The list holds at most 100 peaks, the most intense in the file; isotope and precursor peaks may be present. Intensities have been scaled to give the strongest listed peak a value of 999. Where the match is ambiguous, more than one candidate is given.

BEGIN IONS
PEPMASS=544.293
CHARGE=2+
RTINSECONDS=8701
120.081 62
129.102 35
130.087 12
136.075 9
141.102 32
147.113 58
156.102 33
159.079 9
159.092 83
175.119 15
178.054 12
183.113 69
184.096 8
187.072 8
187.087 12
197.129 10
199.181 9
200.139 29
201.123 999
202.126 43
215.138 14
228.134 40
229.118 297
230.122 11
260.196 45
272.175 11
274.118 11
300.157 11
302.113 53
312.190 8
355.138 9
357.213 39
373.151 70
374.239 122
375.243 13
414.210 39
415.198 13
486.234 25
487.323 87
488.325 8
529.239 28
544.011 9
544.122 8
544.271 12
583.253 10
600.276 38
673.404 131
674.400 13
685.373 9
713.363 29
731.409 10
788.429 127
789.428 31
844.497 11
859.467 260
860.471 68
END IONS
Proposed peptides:
  DLADWLNIK (confident, 99%)
Mods: none
Bond coverage: 7 of 8
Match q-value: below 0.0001
Stretches of unproven order: D1-L2
Assigned peaks: 201.123 [a2], 229.118 [b2], 859.467 [y7], 673.404 [y5], 788.429 [y6], 374.239 [y3], 487.323 [y4], 159.092 [immonium W], 373.151 [ADW internal], 860.471 [y7 13C], 147.113 [y1], 302.113 [DW internal], 260.196 [y2], 202.126 [a2 13C], 228.134 [LN internal], 414.210 [WLN internal], 357.213 [y3-NH3], 129.102 [y1-H2O], 789.428 [y6 13C], 200.139 [LN-CO internal], 529.239 [DWLN internal], 486.234 [LADW internal], 415.198 [DWL internal], 375.243 [y3 13C], 130.087 [y1-NH3], 300.157 [b3], 274.118 [DW-CO internal], 230.122 [b2 13C], 583.253 [b5-H2O], 488.325 [y4 13C], 187.072 [AD internal]

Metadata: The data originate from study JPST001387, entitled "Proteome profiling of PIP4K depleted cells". The sample derives from Homo sapiens. Recorded for this sample: strain: U2OS; material: cells. enzyme=trypsin. Instrument for these spectra: Q Exactive.